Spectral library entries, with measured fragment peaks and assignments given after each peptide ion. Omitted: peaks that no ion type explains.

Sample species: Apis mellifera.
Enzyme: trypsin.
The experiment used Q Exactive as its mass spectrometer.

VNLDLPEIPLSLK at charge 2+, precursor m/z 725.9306
<pre>
(129.102, 11) y1-H2O+
(130.087, 6) y1-NH3+
(147.113, 8) y1+
(183.150, 8) internal-LP-CO
(186.124, 3) a2+
(197.092, 10) b2-NH3+
(199.108, 3) internal-PE-CO
(200.140, 3) internal-NL-CO
(201.123, 3) internal-LS
(211.144, 6) internal-LP
(214.119, 50) b2+
(227.102, 17) internal-PE
(228.134, 20) internal-NL
(229.118, 8) internal-LD
(280.165, 4) internal-PLS-H2O
(298.177, 9) internal-PLS
(327.202, 3) b3+
(340.187, 12) internal-LPE
(343.161, 16) internal-NLD
(347.228, 11) y3+
(425.204, 5) b4-NH3+
(442.229, 12) b4+
(456.245, 8) internal-NLDL
(557.365, 100) y5+
(637.352, 5) internal-PEIPLS
(670.448, 15) y6+
(896.543, 97) y8+
(1009.626, 14) y9+
(1124.647, 9) y10+
</pre>
Est. probability: 99%

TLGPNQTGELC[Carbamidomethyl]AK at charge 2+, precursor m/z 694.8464
<pre>
(129.102, 45) y1-H2O+
(130.086, 11) y1-NH3+
(147.113, 53) y1+
(187.144, 73) a2+
(215.139, 9) b2+
(218.149, 7) y2+
(300.155, 98) internal-GEL
(378.180, 37) y3+
(491.264, 35) y4+
(677.327, 100) y6+
(778.379, 82) y7+
(889.404, 36) y8-NH3+
(906.433, 16) y8+
(1020.472, 42) y9+
(1174.538, 42) y11+
</pre>
Est. probability: 99%

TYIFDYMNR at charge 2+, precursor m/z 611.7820
<pre>
(120.081, 16) F immonium
(136.075, 23) Y immonium
(175.119, 14) y1+
(237.123, 100) a2+
(265.118, 32) b2+
(272.135, 5) y2-NH3+
(376.187, 4) internal-IFD
(403.177, 4) y3-NH3+
(420.200, 4) y3+
(426.163, 4) internal-FDY
(566.241, 2) y4-NH3+
(583.264, 45) y4+
(698.291, 25) y5+
(845.358, 59) y6+
(958.441, 55) y7+
</pre>
Est. probability: 99%